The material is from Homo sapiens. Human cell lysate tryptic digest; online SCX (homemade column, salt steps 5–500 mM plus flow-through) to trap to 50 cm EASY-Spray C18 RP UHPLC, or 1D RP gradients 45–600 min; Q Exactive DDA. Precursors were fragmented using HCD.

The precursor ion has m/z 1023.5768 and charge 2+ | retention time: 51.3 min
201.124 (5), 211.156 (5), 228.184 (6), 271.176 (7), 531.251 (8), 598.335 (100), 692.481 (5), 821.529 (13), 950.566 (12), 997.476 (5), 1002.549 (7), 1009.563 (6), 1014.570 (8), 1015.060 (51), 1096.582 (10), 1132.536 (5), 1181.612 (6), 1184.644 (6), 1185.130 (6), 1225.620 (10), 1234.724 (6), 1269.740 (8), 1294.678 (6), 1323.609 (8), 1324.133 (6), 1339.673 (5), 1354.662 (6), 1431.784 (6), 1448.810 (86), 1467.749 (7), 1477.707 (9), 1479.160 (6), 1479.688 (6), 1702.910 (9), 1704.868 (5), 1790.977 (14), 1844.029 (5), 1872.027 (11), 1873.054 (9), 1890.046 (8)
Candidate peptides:
1) RVPLLLEEQGVVDYFLR	0.99
Mods: none
Molecular formula: C95H152N24O26
Mass error: +3.9 ppm
Explained intensity: 73%
Bonds covered: 9 of 16
Protein match: CTP synthase 1 (CTPS1, P17812)
Location: 252-268
Neutral mass: 2045.139 Da
Order not fixed by the main ion series: P3-L5, Q9-V11, V12-D13, Y14-L16
Matched peaks:
201.124 5 n/a
211.156 5 n/a
228.184 6 a2
271.176 7 y2-17
531.251 8 n/a
598.335 100 y4
692.481 5 b6
821.529 13 b7
950.566 12 b8
997.476 5 n/a
1002.549 7 n/a
1009.563 6 n/a
1014.570 8 precursor-18(2+)
1015.060 51 precursor-17(2+)
1096.582 10 y9
1132.536 5 n/a
1181.612 6 n/a
1184.644 6 n/a
1185.130 6 n/a
1225.620 10 y10
1234.724 6 b11
1269.740 8 n/a
1294.678 6 n/a
1323.609 8 n/a
1324.133 6 n/a
1339.673 5 n/a
1354.662 6 y11
1431.784 6 b13-17
1448.810 86 b13
1467.749 7 y12
1477.707 9 n/a
1479.160 6 n/a
1479.688 6 n/a
1702.910 9 n/a
1704.868 5 n/a
1790.977 14 y15
1844.029 5 a16
1872.027 11 b16
1873.054 9 n/a
1890.046 8 y16